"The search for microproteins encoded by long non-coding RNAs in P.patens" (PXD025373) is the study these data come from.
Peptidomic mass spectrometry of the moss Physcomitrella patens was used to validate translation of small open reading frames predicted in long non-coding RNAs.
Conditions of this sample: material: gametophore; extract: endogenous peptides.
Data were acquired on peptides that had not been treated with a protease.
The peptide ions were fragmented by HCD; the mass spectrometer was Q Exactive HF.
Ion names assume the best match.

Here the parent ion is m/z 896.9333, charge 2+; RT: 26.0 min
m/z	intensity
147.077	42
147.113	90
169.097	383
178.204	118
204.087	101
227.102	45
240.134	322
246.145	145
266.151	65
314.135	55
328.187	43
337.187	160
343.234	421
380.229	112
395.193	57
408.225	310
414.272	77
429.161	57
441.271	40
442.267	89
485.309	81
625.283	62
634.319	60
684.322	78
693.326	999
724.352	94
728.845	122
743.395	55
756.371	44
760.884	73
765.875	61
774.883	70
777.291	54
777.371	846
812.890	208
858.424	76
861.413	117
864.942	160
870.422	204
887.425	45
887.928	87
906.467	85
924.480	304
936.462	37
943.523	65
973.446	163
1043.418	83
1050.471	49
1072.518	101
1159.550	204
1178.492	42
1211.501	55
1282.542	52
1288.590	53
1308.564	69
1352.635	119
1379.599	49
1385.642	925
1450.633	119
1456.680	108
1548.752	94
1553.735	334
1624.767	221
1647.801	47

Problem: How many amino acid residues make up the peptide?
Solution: It contains 18 residues.

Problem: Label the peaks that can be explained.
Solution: [(147.113, "y1"), (169.097, "b2"), (227.102, "internal PE"), (240.134, "b3"), (314.135, "internal PES"), (337.187, "b4"), (343.234, "y3"), (380.229, "a5"), (395.193, "internal PAPE"), (408.225, "b5"), (414.272, "y4"), (485.309, "y5"), (634.319, "b7"), (684.322, "y13-H2O²⁺"), (693.326, "y13²⁺"), (728.845, "y14²⁺"), (743.395, "y7"), (777.371, "y15²⁺"), (812.890, "y16²⁺"), (858.424, "y8"), (861.413, "y17²⁺"), (887.928, "p-H2O²⁺"), (973.446, "y9"), (1050.471, "b11"), (1072.518, "y10"), (1159.550, "y11"), (1288.590, "y12"), (1308.564, "b13"), (1379.599, "b14"), (1385.642, "y13"), (1450.633, "b15"), (1456.680, "y14"), (1553.735, "y15"), (1624.767, "y16")]

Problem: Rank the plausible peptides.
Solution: APAPAPESVDDEEAAPVK [secure]
Likely interfering peptide: APPTDKQSVPTDDPVVQ, 2+, precursor 897.45. Ions: y1 147.077, y2 246.145, b3 266.151, y4 442.267, y8 870.422, b9 924.480, b13 1352.635, b15 1548.752